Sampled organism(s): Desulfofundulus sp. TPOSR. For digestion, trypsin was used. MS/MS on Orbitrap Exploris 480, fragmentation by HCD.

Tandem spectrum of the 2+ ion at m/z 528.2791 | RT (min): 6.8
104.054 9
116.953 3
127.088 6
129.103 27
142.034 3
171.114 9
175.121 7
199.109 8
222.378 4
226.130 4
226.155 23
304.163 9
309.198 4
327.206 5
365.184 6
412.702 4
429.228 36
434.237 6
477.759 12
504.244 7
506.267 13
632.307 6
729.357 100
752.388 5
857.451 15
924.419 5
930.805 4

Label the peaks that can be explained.
175.12 (y1+) | 304.16 (y2+) | 504.24 (y4+) | 632.31 (y5+) | 729.36 (y6+) | 365.18 (y6++) | 857.45 (y7+) | 429.23 (y7++) | 477.76 (y8++) | 199.11 (b2+) | 327.21 (b3+) | 752.39 (b7+) | 309.20 (b3-H2O+) | 171.11 (a2+) | 226.16 (PK internal)

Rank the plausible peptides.
TPKPQAEER
Confidence: confident, 99%